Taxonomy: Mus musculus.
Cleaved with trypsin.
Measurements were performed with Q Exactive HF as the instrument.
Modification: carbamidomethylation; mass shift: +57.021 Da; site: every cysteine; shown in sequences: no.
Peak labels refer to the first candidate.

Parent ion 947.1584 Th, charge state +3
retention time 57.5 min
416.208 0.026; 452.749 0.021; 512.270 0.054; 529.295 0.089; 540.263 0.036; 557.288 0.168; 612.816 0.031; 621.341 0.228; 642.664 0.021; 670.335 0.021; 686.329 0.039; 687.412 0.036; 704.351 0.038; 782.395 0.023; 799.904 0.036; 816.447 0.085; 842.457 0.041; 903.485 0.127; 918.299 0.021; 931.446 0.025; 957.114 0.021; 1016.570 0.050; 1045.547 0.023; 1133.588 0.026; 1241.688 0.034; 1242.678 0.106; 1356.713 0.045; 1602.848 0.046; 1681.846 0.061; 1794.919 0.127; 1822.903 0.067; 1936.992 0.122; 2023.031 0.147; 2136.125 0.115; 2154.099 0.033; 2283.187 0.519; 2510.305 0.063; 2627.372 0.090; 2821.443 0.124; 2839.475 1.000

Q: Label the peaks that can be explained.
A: 2839.48 p | 2283.19 y20 | 621.34 y11++ | 557.29 b5 | 2023.03 y18 | 1794.92 y16 | 903.49 y8 | 1936.99 b17 | 2136.13 y19 | 529.30 a5 | 816.45 y7 | 2510.31 y22 | 1681.85 y15 | 1016.57 y9 | 1356.71 y12 | 704.35 b6 | 687.41 y6 | 540.26 b5-NH3 | 799.90 b14++ | 1241.69 y11 | 1133.59 y20-NH3++ | 1045.55 b9 | 670.34 y12-NH3++

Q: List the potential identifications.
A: LTDNIFLEVLHSTDPQLSEAQSILR (prob. 0.99)

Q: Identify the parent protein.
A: Deoxynucleoside triphosphate triphosphohydrolase SAMHD1 (Samhd1, Q60710), residues 465 to 489.

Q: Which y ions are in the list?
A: y6, y7, y8, y9, y11, y12, y15, y16, y18, y19, y20 and y22.

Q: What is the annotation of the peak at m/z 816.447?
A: m/z 816.447, ion y7, the last 7 residues (EAQSILR), charge 1+.

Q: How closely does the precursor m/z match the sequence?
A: Error in ppm: -8.1 (calculated m/z 947.1661).